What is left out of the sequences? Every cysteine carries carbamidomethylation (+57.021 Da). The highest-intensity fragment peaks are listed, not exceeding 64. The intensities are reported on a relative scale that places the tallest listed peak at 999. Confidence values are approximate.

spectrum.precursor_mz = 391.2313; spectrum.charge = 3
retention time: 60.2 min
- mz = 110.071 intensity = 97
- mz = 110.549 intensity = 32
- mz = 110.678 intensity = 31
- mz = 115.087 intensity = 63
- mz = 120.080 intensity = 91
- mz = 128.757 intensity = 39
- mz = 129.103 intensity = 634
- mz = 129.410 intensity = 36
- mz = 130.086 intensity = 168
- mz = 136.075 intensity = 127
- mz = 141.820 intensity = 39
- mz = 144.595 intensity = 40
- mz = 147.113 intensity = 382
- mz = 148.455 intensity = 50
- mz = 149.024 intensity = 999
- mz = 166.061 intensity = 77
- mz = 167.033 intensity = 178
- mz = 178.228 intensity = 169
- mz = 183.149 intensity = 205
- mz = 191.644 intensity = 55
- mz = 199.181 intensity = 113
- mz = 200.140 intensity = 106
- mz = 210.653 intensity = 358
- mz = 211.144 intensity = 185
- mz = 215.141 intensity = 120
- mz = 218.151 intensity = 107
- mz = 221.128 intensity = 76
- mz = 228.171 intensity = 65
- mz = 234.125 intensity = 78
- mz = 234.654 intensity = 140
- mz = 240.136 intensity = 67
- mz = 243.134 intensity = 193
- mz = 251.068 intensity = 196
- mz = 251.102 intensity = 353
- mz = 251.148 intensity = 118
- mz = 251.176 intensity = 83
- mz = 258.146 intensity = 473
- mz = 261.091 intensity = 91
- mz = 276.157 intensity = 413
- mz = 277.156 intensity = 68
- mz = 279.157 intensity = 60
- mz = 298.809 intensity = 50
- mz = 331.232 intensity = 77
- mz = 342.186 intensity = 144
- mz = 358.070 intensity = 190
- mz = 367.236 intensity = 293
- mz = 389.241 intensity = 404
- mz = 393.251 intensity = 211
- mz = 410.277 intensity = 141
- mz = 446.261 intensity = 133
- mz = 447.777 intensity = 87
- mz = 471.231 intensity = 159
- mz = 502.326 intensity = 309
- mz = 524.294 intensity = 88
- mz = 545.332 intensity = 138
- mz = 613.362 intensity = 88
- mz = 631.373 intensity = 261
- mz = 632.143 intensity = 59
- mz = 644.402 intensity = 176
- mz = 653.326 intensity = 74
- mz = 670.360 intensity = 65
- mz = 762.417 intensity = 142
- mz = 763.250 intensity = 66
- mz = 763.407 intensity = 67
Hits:
  AKPLMELIEK (prob. 0.99)
PTMs: none
Precursor mass error: +3.3 ppm
Intensity explained: 40%
Backbone bonds with an ion: 7 of 9
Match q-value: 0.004
Organism: Mus musculus
Annotation:
- mz = 110.071 intensity = 97 assignment = unassigned
- mz = 110.549 intensity = 32 assignment = unassigned
- mz = 110.678 intensity = 31 assignment = unassigned
- mz = 115.087 intensity = 63 assignment = unassigned
- mz = 120.080 intensity = 91 assignment = unassigned
- mz = 128.757 intensity = 39 assignment = unassigned
- mz = 129.103 intensity = 634 assignment = y1-H2O+
- mz = 129.410 intensity = 36 assignment = unassigned
- mz = 130.086 intensity = 168 assignment = y1-NH3+
- mz = 136.075 intensity = 127 assignment = unassigned
- mz = 141.820 intensity = 39 assignment = unassigned
- mz = 144.595 intensity = 40 assignment = unassigned
- mz = 147.113 intensity = 382 assignment = y1+
- mz = 148.455 intensity = 50 assignment = unassigned
- mz = 149.024 intensity = 999 assignment = unassigned
- mz = 166.061 intensity = 77 assignment = unassigned
- mz = 167.033 intensity = 178 assignment = unassigned
- mz = 178.228 intensity = 169 assignment = unassigned
- mz = 183.149 intensity = 205 assignment = unassigned
- mz = 191.644 intensity = 55 assignment = unassigned
- mz = 199.181 intensity = 113 assignment = unassigned
- mz = 200.140 intensity = 106 assignment = b2+
- mz = 210.653 intensity = 358 assignment = unassigned
- mz = 211.144 intensity = 185 assignment = unassigned
- mz = 215.141 intensity = 120 assignment = unassigned
- mz = 218.151 intensity = 107 assignment = unassigned
- mz = 221.128 intensity = 76 assignment = unassigned
- mz = 228.171 intensity = 65 assignment = unassigned
- mz = 234.125 intensity = 78 assignment = unassigned
- mz = 234.654 intensity = 140 assignment = unassigned
- mz = 240.136 intensity = 67 assignment = unassigned
- mz = 243.134 intensity = 193 assignment = unassigned
- mz = 251.068 intensity = 196 assignment = unassigned
- mz = 251.102 intensity = 353 assignment = unassigned
- mz = 251.148 intensity = 118 assignment = unassigned
- mz = 251.176 intensity = 83 assignment = unassigned
- mz = 258.146 intensity = 473 assignment = y2-H2O+
- mz = 261.091 intensity = 91 assignment = unassigned
- mz = 276.157 intensity = 413 assignment = y2+
- mz = 277.156 intensity = 68 assignment = unassigned
- mz = 279.157 intensity = 60 assignment = unassigned
- mz = 298.809 intensity = 50 assignment = unassigned
- mz = 331.232 intensity = 77 assignment = unassigned
- mz = 342.186 intensity = 144 assignment = PLM internal
- mz = 358.070 intensity = 190 assignment = unassigned
- mz = 367.236 intensity = 293 assignment = unassigned
- mz = 389.241 intensity = 404 assignment = y3+
- mz = 393.251 intensity = 211 assignment = b4-NH3+
- mz = 410.277 intensity = 141 assignment = b4+
- mz = 446.261 intensity = 133 assignment = unassigned
- mz = 447.777 intensity = 87 assignment = unassigned
- mz = 471.231 intensity = 159 assignment = PLME internal
- mz = 502.326 intensity = 309 assignment = y4+
- mz = 524.294 intensity = 88 assignment = b5-NH3+
- mz = 545.332 intensity = 138 assignment = unassigned
- mz = 613.362 intensity = 88 assignment = y5-H2O+
- mz = 631.373 intensity = 261 assignment = y5+
- mz = 632.143 intensity = 59 assignment = unassigned
- mz = 644.402 intensity = 176 assignment = unassigned
- mz = 653.326 intensity = 74 assignment = unassigned
- mz = 670.360 intensity = 65 assignment = b6+
- mz = 762.417 intensity = 142 assignment = y6+
- mz = 763.250 intensity = 66 assignment = unassigned
- mz = 763.407 intensity = 67 assignment = unassigned

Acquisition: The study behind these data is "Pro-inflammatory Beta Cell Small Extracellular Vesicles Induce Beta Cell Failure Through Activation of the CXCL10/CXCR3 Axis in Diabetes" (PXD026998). The sample originates from Mus musculus. Experimental condition: strain: MIN6; material: small extracellular vesicles from beta cells. enzyme=trypsin. Spectra were acquired by HCD fragmentation; the instrument was Orbitrap Fusion Lumos.